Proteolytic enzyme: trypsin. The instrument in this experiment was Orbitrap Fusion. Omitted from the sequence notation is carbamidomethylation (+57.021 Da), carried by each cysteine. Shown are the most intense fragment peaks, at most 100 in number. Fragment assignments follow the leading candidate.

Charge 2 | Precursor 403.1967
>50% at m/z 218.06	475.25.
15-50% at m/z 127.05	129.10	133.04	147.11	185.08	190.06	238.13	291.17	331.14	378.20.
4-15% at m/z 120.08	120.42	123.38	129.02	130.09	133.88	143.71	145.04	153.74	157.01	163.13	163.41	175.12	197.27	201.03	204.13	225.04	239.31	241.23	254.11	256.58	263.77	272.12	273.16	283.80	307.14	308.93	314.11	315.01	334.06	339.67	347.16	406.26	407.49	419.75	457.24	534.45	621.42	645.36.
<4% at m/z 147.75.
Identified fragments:
  147.11 y1
  204.13 y2
  291.17 y3
  378.20 y4
  475.25 y5
  238.13 y5^2
  645.36 y7
  218.06 b2
  331.14 b3
  129.10 y1-H2O
  130.09 y1-NH3
  273.16 y3-H2O
  457.24 y5-H2O
  133.04 a1
  190.06 a2
  254.11 internal PSS-H2O
  272.12 internal PSS
Leading candidate: CGLPSSGK 99%
Chemical formula: C32H56N10O12S
Calculated monoisotopic mass: 804.3800 Da
Mass error: -1.4 ppm
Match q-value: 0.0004
Observed mass: 804.379 Da
Residues whose order the peaks leave open: none